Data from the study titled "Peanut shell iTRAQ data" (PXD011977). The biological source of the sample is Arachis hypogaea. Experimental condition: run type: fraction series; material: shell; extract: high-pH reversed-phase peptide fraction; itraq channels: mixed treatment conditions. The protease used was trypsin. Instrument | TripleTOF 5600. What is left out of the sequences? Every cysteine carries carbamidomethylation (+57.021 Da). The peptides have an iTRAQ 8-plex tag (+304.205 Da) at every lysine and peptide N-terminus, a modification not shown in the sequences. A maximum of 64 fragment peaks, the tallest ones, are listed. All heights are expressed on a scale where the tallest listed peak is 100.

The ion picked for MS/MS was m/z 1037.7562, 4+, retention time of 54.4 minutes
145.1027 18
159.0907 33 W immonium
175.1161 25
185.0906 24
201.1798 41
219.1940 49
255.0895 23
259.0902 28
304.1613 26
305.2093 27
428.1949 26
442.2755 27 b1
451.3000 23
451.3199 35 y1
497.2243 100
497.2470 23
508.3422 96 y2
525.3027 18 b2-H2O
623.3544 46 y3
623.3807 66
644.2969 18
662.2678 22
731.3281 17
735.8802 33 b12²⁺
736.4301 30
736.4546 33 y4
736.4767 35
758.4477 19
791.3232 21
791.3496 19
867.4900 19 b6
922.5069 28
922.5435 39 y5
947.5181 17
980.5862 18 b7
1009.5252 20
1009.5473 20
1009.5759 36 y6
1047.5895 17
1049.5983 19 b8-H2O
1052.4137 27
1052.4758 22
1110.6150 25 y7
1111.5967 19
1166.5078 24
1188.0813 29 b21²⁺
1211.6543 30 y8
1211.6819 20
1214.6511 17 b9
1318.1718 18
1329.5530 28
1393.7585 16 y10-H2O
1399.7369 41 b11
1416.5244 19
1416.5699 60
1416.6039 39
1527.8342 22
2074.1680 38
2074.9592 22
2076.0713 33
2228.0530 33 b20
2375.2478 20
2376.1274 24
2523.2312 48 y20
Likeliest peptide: HTGPGLLSM[Oxidation]ANAGPDTN[Deamidated]GSQFFITTVTTSWLDGK via the M+1 peak
How sure: favoured
Could also be: HTGPGLLSM[Oxidation]ANAGPDTN[Deamidated]GSQ[Deamidated]FFITTVTTSWLDGK [outside chance]
Deamidation and a 13C precursor both add about 1 Da.